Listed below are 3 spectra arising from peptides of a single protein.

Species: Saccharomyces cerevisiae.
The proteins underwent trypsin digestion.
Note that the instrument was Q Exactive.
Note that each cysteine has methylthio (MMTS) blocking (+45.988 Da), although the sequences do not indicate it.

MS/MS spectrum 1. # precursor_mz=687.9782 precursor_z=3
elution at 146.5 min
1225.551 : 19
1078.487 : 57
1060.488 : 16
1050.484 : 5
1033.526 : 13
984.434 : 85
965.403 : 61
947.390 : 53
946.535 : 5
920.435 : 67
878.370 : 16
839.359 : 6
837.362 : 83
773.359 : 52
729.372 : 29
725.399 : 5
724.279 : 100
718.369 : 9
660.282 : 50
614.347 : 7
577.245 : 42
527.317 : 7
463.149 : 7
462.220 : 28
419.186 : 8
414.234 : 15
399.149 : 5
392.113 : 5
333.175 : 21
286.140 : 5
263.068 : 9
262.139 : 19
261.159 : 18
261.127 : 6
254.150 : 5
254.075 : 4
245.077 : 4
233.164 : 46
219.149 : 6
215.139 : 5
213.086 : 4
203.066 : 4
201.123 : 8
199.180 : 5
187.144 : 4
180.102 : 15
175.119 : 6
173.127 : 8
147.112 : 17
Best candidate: KVADLSDCSLFIM[Oxidation]DEADK
Confidence: near certain
Fragment ions: 147.112 y1; 262.139 y2; 333.175 y3; 462.220 y4; 577.245 y5; 724.279 y6; 837.362 y7; 419.186 y7++; 984.434 y8; 414.234 b4; 527.317 b5; 614.347 b6; 729.372 b7; 878.370 b8; 965.403 b9; 1078.487 b10; 1225.551 b11; 660.282 y6-CH4SO; 920.435 y8-CH4SO; 947.390 b9-H2O; 1050.484 a10; 173.127 int(LS-CO); 201.123 int(LS); 203.066 int(SD); 233.164 int(LF-CO); 245.077 int(DE); 261.127 int(IM[Oxidation]); 261.159 int(LF); 263.068 int(M[Oxidation]D); 286.140 int(VAD); 392.113 int(M[Oxidation]DE); 463.149 int(M[Oxidation]DEA)

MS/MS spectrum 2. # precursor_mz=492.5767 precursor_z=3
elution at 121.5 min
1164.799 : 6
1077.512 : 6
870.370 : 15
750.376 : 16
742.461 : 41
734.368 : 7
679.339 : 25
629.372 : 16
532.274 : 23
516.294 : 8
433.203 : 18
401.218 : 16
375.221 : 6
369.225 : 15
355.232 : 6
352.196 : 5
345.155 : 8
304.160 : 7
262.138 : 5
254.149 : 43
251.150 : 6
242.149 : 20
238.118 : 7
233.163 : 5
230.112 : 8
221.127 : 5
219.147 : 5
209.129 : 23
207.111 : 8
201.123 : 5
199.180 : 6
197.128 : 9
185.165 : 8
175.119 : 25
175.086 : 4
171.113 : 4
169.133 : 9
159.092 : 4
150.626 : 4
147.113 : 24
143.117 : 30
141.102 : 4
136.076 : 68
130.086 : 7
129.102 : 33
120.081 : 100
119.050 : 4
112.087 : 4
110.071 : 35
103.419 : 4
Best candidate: GITQYYAFVEER
Confidence: near certain
Fragment ions: 175.119 y1; 304.160 y2; 433.203 y3; 532.274 y4; 679.339 y5; 750.376 y6; 171.113 b2; 254.149 b3-H2O; 143.117 a2; 230.112 int(TQ); 112.087 imm R-NH3; 120.081 imm F; 136.076 imm Y

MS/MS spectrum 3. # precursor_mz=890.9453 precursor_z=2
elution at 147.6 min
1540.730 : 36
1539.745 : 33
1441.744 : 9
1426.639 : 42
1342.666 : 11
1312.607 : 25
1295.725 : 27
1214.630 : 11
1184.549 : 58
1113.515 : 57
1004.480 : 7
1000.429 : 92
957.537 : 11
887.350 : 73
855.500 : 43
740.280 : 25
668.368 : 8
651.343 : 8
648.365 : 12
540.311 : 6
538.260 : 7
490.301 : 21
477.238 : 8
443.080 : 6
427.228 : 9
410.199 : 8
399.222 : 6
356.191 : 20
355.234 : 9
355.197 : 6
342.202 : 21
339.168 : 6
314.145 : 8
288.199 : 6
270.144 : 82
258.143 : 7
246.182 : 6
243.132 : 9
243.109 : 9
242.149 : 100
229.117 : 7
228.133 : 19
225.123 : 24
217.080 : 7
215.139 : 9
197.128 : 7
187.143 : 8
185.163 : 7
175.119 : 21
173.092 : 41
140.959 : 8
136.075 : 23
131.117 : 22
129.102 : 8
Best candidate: LQINQAIIFCNSTNR
Confidence: near certain
Fragment ions: 175.119 y1; 477.238 y4; 740.280 y6; 887.350 y7; 1000.429 y8; 1113.515 y9; 1184.549 y10; 1312.607 y11; 1426.639 y12; 1539.745 y13; 242.149 b2; 355.234 b3; 668.368 b6; 225.123 b2-NH3; 651.343 b6-NH3; 228.133 int(IN); 243.109 int(NQ); 314.145 int(NQA); 356.191 int(QIN); 427.228 int(INQA)

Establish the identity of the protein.
ATP-dependent RNA helicase DHH1 (DHH1, P39517).

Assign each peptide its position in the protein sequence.
KVADLSDCSLFIMDEADK (182-199), GITQYYAFVEER (257-268), LQINQAIIFCNSTNR (281-295).

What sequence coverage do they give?
Out of 506 residues, 45; that is 9%.